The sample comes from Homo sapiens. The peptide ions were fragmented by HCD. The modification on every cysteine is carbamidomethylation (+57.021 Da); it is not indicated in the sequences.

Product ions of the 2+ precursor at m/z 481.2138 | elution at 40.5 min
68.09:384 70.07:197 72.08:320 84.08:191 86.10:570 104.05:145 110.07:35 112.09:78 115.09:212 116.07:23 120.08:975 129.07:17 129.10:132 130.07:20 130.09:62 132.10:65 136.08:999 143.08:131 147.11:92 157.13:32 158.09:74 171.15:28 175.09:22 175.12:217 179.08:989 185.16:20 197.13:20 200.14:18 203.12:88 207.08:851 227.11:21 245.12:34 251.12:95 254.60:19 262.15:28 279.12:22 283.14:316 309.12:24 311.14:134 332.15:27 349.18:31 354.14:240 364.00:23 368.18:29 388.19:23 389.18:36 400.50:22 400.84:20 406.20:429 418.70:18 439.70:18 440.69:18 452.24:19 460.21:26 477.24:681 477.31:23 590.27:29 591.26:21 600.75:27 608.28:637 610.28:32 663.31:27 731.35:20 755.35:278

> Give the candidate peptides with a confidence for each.
[Carbamyl]-YFMAGSSR
Match confidence: very strong, 99%

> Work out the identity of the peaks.
175.12 y1+ +R; 262.15 y2+ +S; 349.18 y3+ +S; 406.20 y4+ +G; 477.24 y5+ +A; 608.28 y6+ +M; 755.35 y7+ +F; 207.08 b1+ +[Carbamyl]-Y; 354.14 b2+ +F; 158.09 y1-NH3+; 245.12 y2-NH3+; 332.15 y3-NH3+; 388.19 y4-H2O+; 389.18 y4-NH3+; 460.21 y5-NH3+; 590.27 y6-H2O+; 591.26 y6-NH3+; 179.08 a1+; 129.07 internal AG; 251.12 internal FM-CO; 279.12 internal FM; 104.05 M immonium; 112.09 R-NH3 immonium; 120.08 F immonium; 136.08 Y immonium

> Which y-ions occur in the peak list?
y1, y2, y3, y4, y5, y6 and y7.

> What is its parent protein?
Endoplasmin (HSP90B1, P14625), residues 539 to 546.

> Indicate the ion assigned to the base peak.
The peak at m/z 136.08 comes from Y immonium, that is, the immonium ion of tyrosine.